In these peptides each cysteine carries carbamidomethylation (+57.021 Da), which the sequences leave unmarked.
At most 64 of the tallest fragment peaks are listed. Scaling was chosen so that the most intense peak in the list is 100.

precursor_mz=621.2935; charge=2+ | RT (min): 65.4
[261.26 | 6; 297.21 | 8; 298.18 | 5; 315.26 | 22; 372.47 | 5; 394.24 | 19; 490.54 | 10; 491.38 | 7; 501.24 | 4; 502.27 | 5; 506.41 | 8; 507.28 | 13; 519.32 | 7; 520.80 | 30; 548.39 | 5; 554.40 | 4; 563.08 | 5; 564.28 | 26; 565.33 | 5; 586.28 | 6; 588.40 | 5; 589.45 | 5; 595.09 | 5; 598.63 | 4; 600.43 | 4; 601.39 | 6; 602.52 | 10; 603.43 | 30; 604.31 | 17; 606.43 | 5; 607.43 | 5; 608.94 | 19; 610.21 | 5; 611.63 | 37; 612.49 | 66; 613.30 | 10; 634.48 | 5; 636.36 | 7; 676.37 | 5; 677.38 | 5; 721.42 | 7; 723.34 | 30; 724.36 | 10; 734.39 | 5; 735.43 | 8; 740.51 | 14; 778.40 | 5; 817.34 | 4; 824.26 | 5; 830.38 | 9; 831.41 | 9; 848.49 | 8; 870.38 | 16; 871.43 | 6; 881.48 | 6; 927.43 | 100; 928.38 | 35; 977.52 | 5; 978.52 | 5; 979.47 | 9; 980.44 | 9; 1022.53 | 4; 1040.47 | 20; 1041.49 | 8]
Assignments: 297.21 [b3-H2O] | 315.26 [b3] | 394.24 [y3] | 501.24 [b5-H2O] | 502.27 [b5-NH3] | 507.28 [y4] | 519.32 [b5] | 520.80 [y9++] | 564.28 [y10++] | 606.43 [b6] | 612.49 [precursor-H2O++] | 636.36 [y5] | 723.34 [y6] | 724.36 [y6 isotope] | 735.43 [b7] | 830.38 [b8-H2O] | 848.49 [b8] | 870.38 [y7] | 871.43 [y7 isotope] | 927.43 [y8] | 928.38 [y8 isotope] | 1022.53 [y9-H2O] | 1040.47 [y9] | 1041.49 [y9 isotope]
Suggested sequence: NSIGFSEISCK 0.99
Modifications: only the fixed ones
Error: -2.7 ppm
Intensity explained: 59%
Bonds covered: 8 of 10
Precursor neutral mass: 1240.572 Da
Residues whose order the peaks leave open: S9-K11

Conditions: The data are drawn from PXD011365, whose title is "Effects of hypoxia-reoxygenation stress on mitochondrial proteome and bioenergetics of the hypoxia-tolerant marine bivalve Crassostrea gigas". organism=Magallana gigas. Recorded for this sample: material: gill mitochondria; extract: phosphoprotein-enriched mitochondrial proteins. The digestion used trypsin. Fragmentation was done with CID. Expect fragment mass errors of up to 0.5 m/z.